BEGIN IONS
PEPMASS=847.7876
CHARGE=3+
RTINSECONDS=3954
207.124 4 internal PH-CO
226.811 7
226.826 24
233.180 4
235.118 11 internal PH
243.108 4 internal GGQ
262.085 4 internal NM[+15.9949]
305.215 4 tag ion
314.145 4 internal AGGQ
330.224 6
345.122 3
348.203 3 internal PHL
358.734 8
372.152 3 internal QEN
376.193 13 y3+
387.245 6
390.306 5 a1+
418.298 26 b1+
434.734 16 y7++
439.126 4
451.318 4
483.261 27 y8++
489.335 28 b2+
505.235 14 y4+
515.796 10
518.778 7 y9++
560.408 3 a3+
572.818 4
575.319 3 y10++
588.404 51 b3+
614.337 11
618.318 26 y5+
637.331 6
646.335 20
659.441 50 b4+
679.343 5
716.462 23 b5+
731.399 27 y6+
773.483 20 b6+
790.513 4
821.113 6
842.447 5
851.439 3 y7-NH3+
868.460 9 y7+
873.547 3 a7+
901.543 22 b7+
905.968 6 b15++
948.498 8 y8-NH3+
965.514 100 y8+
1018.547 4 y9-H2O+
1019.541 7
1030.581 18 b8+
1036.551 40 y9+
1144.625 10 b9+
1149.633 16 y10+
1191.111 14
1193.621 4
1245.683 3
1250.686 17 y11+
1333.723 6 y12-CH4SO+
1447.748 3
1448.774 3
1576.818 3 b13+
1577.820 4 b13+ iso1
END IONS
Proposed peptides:
1. [+304.2071]-IAVAGGQENM[+15.9949]TLAPHLLENSR, 99%
Modified residues: a TMTpro tag on the N-terminus and oxidation on M10 | Calculated monoisotopic mass: 2540.3342 Da | Matched intensity: 79% | Bond coverage: 18 of 20 | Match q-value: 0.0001 | Protein match: Probable acetyl-CoA acetyltransferase (Bd2095, Q6MLB9) | Protein positions: 109-129 | Observed mass: 2540.341 Da | Order taken from the database: N19-R21

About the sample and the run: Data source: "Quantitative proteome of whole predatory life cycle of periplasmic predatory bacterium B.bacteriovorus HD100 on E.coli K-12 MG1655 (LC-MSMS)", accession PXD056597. In terms of species, the sample is from Bdellovibrio bacteriovorus HD100. Protease used: trypsin. Mass spectrometer: Orbitrap Fusion Lumos.